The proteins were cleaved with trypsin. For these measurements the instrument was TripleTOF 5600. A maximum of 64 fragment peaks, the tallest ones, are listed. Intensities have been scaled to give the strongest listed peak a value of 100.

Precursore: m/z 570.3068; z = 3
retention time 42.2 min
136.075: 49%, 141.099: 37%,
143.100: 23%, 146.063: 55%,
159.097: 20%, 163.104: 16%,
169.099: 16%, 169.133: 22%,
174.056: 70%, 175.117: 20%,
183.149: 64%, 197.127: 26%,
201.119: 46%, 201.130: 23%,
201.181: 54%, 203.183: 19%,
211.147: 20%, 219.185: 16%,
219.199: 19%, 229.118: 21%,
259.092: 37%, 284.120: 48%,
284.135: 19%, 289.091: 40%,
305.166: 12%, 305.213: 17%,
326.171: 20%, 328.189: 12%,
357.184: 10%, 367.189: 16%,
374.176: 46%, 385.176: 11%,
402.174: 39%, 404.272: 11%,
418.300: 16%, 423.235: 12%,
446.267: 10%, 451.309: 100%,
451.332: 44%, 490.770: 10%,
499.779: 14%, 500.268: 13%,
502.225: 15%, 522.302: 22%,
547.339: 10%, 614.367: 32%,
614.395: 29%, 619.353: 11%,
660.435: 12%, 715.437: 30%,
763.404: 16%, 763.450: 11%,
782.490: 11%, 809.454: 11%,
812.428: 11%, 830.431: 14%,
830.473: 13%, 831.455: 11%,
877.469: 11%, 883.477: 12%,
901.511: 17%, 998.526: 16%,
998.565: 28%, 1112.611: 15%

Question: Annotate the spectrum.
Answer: 451.332 (y1 +K(+304.21)), 614.395 (y2 +Y), 715.437 (y3 +T), 830.473 (y4 +D), 901.511 (y5 +A), 998.565 (y6 +P), 499.779 (y6²⁺), 174.056 (b1 +(+42.01)-M), 289.091 (b2 +D), 402.174 (b3 +I), 883.477 (y5-H2O), 490.770 (y6-H2O²⁺), 146.063 (a1), 374.176 (a3), 328.189 (internal DIV), 385.176 (internal PADT), 136.075 (Y immonium)

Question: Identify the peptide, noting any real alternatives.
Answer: (+42.01)-MDIVPIPADTYK(+304.21) (confidence 99%)

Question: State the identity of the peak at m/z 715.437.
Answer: That's y3 at m/z 715.437, in other words the last 3 residues (TYK), charge 1+.